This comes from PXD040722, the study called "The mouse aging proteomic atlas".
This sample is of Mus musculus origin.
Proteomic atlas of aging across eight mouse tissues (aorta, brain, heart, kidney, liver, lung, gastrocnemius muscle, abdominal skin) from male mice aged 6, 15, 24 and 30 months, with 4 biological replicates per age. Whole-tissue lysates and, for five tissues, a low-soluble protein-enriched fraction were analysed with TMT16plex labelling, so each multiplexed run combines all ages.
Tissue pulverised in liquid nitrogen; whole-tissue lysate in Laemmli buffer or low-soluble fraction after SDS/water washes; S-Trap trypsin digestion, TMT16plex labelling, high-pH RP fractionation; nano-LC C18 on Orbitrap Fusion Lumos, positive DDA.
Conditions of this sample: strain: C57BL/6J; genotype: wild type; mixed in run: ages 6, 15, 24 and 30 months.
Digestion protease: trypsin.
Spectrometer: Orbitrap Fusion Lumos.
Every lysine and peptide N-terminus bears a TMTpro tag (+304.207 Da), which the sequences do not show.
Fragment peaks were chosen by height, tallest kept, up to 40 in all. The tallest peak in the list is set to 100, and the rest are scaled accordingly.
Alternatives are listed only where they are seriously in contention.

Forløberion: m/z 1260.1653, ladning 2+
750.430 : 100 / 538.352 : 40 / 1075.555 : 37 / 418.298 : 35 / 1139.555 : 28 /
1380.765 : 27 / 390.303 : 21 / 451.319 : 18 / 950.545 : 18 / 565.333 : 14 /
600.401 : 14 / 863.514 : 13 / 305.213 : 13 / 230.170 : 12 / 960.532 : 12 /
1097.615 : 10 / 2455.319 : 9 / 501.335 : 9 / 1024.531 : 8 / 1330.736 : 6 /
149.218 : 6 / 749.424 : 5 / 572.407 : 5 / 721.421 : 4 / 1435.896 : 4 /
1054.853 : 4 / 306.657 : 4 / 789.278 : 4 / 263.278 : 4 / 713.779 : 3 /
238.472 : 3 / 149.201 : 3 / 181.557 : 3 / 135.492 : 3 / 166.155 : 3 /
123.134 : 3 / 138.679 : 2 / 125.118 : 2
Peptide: IM[Oxidation]VGSTDDPSVFSLPDSK 99%
Monoisotopic mass: 2518.3122 Da
Intensity explained: 83%
Protein's organism: Mus musculus
Order taken from the database: V3-G4, S5-D7, P9-V11, P15-D16
Peak annotations:
451.319 y1 +K
538.352 y2 +S
750.430 y4 +PD
863.514 y5 +L
950.545 y6 +S
1097.615 y7 +F
1380.765 y10 +PSV
418.298 b1 +I
565.333 b2 +M[Oxidation]
721.421 b4 +VG
1024.531 b7 +STD
1139.555 b8 +D
501.335 b2-CH4SO
600.401 b3-CH4SO
960.532 b7-CH4SO
1075.555 b8-CH4SO
390.303 a1
305.213 cleaved tag